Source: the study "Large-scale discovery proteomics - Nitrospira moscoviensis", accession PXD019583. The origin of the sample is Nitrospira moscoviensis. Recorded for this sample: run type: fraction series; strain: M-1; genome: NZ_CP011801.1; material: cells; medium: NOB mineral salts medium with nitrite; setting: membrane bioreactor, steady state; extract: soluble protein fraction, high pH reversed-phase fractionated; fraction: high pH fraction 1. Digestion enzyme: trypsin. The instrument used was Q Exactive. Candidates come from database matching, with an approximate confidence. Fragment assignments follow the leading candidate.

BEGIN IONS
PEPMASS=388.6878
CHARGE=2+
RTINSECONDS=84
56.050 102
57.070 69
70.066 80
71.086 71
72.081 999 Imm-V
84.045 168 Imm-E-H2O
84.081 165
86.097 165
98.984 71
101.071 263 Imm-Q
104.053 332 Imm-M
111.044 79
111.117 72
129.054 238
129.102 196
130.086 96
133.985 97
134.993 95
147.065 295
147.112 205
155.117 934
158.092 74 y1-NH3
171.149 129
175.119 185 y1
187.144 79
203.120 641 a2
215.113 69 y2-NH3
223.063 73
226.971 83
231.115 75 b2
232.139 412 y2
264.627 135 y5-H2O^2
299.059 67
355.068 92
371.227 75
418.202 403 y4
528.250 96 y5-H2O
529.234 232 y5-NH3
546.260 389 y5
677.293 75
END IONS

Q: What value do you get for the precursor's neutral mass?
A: 775.361 Da, which is the difference m/z − 1.00728 multiplied by 2.

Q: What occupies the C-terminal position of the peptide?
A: Residue: arginine (R).

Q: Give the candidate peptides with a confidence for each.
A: VMQGEGR 99%

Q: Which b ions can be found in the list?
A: b2.

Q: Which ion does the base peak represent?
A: The identity of the m/z 72.081 peak is Imm-V: the immonium ion of valine.

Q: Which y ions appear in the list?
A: y1, y2, y4 and y5.